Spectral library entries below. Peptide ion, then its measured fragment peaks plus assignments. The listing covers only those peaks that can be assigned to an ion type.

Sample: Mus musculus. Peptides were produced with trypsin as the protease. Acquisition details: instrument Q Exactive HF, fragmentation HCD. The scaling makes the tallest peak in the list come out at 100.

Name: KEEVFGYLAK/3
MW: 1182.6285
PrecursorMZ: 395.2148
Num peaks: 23
120.081 100 imm F
129.102 30 y1-H2O
130.086 18 y1-NH3
136.075 36 imm Y
147.112 24 y1
157.133 9 int. LA-CO
185.128 4 int. LA
193.097 9 int. GY-CO
200.138 3 y2-H2O
201.123 6 y2-NH3
218.149 17 y2
221.091 9 int. GY
240.133 7 b2-H2O
258.145 10 b2
259.092 2 int. EE
331.233 7 y3
334.176 8 int. GYL
369.174 6 b3-H2O
387.187 6 b3
468.246 2 b4-H2O
486.258 10 b4
494.295 3 y4
551.315 12 y5
Confidence in the match: 99%

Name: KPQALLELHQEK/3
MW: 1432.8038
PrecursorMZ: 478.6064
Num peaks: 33
129.102 100 y1-H2O
130.086 45 y1-NH3
147.112 56 y1
209.128 9 b2-NH3
226.154 23 b2
258.144 15 y2-H2O
271.139 41 y4^2
276.154 8 y2
297.154 82 int. PQA
313.184 19 int. QAL
327.680 17 y5^2
336.202 9 b3-H2O
379.208 23 int. LHQ
380.192 11 int. ELH
386.202 46 y3-H2O
387.186 47 y3-NH3
395.167 16 int. HQE
404.211 37 y3
425.249 41 b4
508.251 14 int. ELHQ
538.335 83 b5
541.270 97 y4
596.323 15 y10-NH3^2
651.419 33 b6
653.362 9 y11^2
654.355 43 y5
765.384 9 y6-H2O
780.455 25 b7
783.389 43 y6
893.543 17 b8
896.476 31 y7
1009.570 19 y8
1080.601 33 y9
Confidence in the match: 99%

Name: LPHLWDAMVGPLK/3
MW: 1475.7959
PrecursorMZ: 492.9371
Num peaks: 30
129.102 22 y1-H2O
130.086 18 y1-NH3
147.112 34 y1
159.091 15 imm W
183.149 29 a2
211.144 14 b2
254.149 15 int. VGP
260.196 12 y2
268.165 14 int. GPL
330.190 9 b3-H2O
339.238 18 y3-H2O
348.201 29 b3
357.249 36 y3
358.211 11 y7^2
367.233 6 int. VGPL
414.270 100 y4
461.285 12 b4
513.337 60 y5
534.278 8 int. PHLW
552.255 15 int. HLWD
644.378 20 y6
647.359 6 b5
649.306 17 int. PHLWD
715.409 8 y7
720.345 14 int. PHLWDA
762.394 11 b6
805.430 9 a7
830.442 5 y8
833.426 26 b7
1129.609 6 y10
Confidence in the match: 99%